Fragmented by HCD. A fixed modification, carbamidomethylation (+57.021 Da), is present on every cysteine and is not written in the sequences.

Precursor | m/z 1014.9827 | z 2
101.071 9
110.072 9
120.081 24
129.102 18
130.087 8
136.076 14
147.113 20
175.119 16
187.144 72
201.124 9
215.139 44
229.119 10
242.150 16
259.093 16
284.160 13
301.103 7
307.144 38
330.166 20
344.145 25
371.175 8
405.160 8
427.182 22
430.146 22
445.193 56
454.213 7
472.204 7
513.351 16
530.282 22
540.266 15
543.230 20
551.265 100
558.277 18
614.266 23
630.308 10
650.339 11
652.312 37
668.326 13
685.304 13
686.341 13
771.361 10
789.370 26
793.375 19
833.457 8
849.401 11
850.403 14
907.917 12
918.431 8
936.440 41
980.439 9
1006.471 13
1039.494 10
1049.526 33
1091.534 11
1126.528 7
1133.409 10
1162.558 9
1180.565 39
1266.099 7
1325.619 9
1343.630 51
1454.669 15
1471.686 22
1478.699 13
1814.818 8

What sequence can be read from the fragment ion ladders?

A precursor at m/z 1014.9827 with charge 2+ means a neutral mass of 2027.951 Da.

Here is the y series, read from the C-terminus and starting from water plus a proton (19.018):
y1 147.113: +128.095 = K
y2 307.144: +160.031 = C(+57.02)
y3 454.213: +147.069 = F
y4 551.265: +97.052 = P
y5 652.312: +101.047 = T
y6 789.370: +137.058 = H
y7 936.440: +147.070 = F
y8 1049.526: +113.086 = L/I
y9 1180.565: +131.039 = M
y10 1343.630: +163.065 = Y
y11 1471.686: +128.056 = Q
y 1814.818: +343.132 = residues left unassigned
Final y -> MH+: 214.14 = a gap that may be L/I + T (this step gives no order)

Stepping through the b ions from the N-terminus, beginning from a proton (1.007):
b2 215.139: +214.132 = a gap that may be L/I + T (this step gives no order)
b3 330.166: +115.027 = D
b4 445.193: +115.027 = D
b5 558.277: +113.084 = L/I
b6 686.341: +128.064 = Q
b7 849.401: +163.060 = Y
b8 980.439: +131.038 = M
b 1478.699: +498.260 = residues left unassigned

Reading, N- to C-terminus: <gap 214.132>DDLQYMLFHTPFCK (unresolved stretches are given as masses). L stands for leucine or isoleucine, which have the same mass.

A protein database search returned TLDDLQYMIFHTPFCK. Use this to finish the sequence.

The gap of 214.132 is TL, calculated 214.132.
Peptide mass: 2027.949 Da (calculated).

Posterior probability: 99%
Ions assigned: {"y1": 147.113, "y2": 307.144, "y3": 454.213, "y4": 551.265, "y5": 652.312, "y6": 789.370, "y7": 936.440, "y8": 1049.526, "y9": 1180.565, "y10": 1343.630, "y11": 1471.686, "y13^2": 850.403, "y14": 1814.818, "y14^2": 907.917, "b2": 215.139, "b3": 330.166, "b4": 445.193, "b5": 558.277, "b6": 686.341, "b7": 849.401, "b8": 980.439, "b12": 1478.699, "y1-18": 129.102, "y1-17": 130.087, "y6-18": 771.361, "y7-18": 918.431, "y9-18": 1162.558, "y10-18": 1325.619, "y11-17": 1454.669, "b4-18": 427.182, "b5-18": 540.266, "b6-18": 668.326, "a2": 187.144, "a5": 530.282, "precursor-17^2": 1006.471, "int(LD-28)": 201.124, "int(LD)": 229.119, "int(LQ)": 242.150, "int(LDD)": 344.145, "int(PFC)": 405.160, "int(DDLQ)": 472.204, "Imm-Q": 101.071, "Imm-H": 110.072, "Imm-F": 120.081, "Imm-Y": 136.076}